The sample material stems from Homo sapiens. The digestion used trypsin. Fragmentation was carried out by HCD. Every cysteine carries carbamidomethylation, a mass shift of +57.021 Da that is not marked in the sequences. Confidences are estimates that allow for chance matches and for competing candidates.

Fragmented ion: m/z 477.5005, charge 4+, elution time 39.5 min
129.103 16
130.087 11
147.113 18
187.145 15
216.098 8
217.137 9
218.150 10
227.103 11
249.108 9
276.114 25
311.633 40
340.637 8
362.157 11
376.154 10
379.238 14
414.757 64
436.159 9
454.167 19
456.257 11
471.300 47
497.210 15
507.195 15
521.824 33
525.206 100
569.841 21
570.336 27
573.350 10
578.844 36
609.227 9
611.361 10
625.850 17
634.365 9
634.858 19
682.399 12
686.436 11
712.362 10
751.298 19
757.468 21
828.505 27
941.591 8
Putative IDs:
1) GGSHDAPENTLAAIRQAAK (99%)
Modifications: none
Calculated monoisotopic mass: 1905.9657 Da
Mass error: +3.8 ppm
Intensity explained: 82%
Cleavages seen: 12 of 18
From protein: Glycerophosphodiester phosphodiesterase 1 (GDE1, Q9NZC3)
Residues: 72-90
Organism: Homo sapiens
Neutral mass: 1905.973 Da
Order taken from the database: G1-D5, R15-A17
Ions assigned:
129.103 16 y1-H2O
130.087 11 y1-NH3
147.113 18 y1
187.145 15 ?
216.098 8 int NT
217.137 9 ?
218.150 10 y2
227.103 11 int PE
249.108 9 ?
276.114 25 ?
311.633 40 b7++
340.637 8 ?
362.157 11 ?
376.154 10 b8++
379.238 14 y7++
414.757 64 y8++
436.159 9 b5-H2O
454.167 19 b5
456.257 11 ?
471.300 47 y9++
497.210 15 a6
507.195 15 b6-H2O
521.824 33 y10++
525.206 100 b6
569.841 21 y11-H2O++
570.336 27 y11-NH3++
573.350 10 y5
578.844 36 y11++
609.227 9 ?
611.361 10 ?
625.850 17 ?
634.365 9 y12-H2O++
634.858 19 y12-NH3++
682.399 12 ?
686.436 11 y6
712.362 10 ?
751.298 19 b8
757.468 21 y7
828.505 27 y8
941.591 8 y9